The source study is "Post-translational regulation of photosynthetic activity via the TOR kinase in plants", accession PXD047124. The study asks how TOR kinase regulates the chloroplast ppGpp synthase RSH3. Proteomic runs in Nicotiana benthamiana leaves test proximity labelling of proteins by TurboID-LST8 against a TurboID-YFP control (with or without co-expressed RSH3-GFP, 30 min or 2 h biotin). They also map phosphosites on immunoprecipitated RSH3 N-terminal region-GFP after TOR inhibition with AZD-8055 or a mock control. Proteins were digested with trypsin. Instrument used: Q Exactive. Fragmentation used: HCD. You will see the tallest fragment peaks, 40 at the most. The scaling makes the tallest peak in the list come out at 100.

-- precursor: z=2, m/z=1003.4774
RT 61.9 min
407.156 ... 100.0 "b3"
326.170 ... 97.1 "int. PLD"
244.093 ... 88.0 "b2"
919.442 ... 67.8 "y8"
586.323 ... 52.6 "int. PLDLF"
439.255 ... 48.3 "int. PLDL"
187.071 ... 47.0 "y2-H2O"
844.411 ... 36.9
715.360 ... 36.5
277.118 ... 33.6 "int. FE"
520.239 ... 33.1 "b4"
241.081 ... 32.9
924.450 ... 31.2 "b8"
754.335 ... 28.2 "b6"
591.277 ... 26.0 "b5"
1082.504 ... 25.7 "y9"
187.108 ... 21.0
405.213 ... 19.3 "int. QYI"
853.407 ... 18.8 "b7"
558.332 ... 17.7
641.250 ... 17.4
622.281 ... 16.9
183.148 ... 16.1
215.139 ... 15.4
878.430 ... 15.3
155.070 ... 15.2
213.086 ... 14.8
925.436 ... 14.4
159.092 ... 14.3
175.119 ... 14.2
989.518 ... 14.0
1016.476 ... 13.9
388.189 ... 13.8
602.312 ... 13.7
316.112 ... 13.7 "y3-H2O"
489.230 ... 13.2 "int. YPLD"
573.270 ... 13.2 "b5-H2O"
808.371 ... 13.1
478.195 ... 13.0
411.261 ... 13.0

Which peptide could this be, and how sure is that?
DQYIAYVAYPLDLFEEG, 0.99

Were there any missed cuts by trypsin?
Zero missed sites.

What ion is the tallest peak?
The ion b3 accounts for m/z 407.156: the first 3 residues (DQY), charge 1+.